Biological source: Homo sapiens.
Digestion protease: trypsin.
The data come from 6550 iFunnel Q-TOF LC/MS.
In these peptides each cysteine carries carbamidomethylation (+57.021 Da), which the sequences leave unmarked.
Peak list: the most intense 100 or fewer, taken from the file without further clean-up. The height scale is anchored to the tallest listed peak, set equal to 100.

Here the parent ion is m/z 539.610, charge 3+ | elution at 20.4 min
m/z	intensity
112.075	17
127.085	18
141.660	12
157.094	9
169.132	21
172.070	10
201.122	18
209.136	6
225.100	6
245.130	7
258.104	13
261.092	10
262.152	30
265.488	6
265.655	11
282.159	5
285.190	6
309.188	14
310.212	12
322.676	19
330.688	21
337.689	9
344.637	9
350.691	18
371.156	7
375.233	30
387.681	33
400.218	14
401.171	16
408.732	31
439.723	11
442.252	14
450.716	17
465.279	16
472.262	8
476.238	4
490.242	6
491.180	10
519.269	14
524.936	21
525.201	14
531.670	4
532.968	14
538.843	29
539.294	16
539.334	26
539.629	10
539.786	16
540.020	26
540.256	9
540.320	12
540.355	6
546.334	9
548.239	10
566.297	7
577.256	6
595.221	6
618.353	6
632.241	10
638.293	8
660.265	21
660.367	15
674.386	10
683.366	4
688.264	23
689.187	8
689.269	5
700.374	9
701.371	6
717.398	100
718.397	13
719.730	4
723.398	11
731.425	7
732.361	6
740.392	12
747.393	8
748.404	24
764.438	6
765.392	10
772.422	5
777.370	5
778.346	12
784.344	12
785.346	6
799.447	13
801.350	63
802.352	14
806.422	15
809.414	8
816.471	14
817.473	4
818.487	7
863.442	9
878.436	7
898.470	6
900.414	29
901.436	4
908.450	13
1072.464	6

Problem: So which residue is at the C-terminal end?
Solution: Arginine, R.

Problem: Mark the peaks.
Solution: 262.15 y(2) +SR, 375.23 y(3) +L, 546.33 y(4) +K(+43.01), 660.37 y(5) +N, 330.69 y(5)^2, 717.40 y(6) +G, 816.47 y(7) +V, 408.73 y(7)^2, 465.28 y(8)^2 +L, 765.39 y(13)^2, 225.10 b(2) +SH, 525.20 b(5) +GQD, 688.26 b(6) +Y, 344.64 b(6)^2, 801.35 b(7) +L, 401.17 b(7)^2, 900.41 b(8) +V, 450.72 b(8)^2, 700.37 y(6)-NH3, 350.69 y(6)-NH3^2, 799.45 y(7)-NH3, 400.22 y(7)-NH3^2, 172.07 int. GN, 201.12 int. LS, 285.19 int. K(+43.01)L, 689.27 b(6) 13C, 701.37 y(6)-NH3 13C, 718.40 y(6) 13C, 802.35 b(7) 13C, 817.47 y(7) 13C

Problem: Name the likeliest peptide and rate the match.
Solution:
  SHGQDYLVGNK(+43.01)LSR | fairly high